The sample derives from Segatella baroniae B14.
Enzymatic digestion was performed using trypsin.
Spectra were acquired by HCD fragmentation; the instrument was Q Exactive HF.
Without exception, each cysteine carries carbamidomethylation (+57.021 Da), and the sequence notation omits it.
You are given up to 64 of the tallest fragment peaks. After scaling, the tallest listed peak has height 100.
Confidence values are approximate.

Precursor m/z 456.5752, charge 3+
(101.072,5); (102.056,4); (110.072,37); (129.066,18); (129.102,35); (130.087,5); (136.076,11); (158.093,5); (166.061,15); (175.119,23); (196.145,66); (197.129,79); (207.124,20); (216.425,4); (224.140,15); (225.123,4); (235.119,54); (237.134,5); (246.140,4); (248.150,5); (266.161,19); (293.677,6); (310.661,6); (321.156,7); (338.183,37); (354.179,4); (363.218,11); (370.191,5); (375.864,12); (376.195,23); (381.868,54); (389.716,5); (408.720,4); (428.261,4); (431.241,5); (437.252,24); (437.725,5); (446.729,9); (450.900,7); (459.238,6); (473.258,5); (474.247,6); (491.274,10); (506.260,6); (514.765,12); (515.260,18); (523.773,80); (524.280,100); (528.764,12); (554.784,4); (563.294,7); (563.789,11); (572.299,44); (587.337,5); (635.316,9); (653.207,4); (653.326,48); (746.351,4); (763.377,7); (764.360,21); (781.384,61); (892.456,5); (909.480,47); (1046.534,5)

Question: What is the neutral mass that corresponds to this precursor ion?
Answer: 1366.704 Da, i.e. (m/z − 1.00728) × 3.

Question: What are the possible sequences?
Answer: [-17.0265]-QIPHKQESVYR
Chance of being right: 99%
Competing matches: none found

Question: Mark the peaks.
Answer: [(175.119, "y1"), (338.183, "y2"), (437.252, "y3"), (524.280, "y4"), (653.326, "y5"), (781.384, "y6"), (909.480, "y7"), (1046.534, "y8"), (523.773, "y8 2+"), (572.299, "y9 2+"), (381.868, "y9 3+"), (225.123, "b2"), (459.238, "b4"), (587.337, "b5"), (158.093, "y1-NH3"), (321.156, "y2-NH3"), (635.316, "y5-H2O"), (763.377, "y6-H2O"), (764.360, "y6-NH3"), (892.456, "y7-NH3"), (446.729, "y7-NH3 2+"), (514.765, "y8-H2O 2+"), (515.260, "y8-NH3 2+"), (563.294, "y9-H2O 2+"), (563.789, "y9-NH3 2+"), (197.129, "a2"), (431.241, "a4"), (450.900, "parent-NH3 3+"), (207.124, "int(PH-CO)"), (235.119, "int(PH)"), (266.161, "int(HK)"), (491.274, "int(PHKQ)"), (101.072, "immonium Q"), (102.056, "immonium E"), (110.072, "immonium H"), (136.076, "immonium Y")]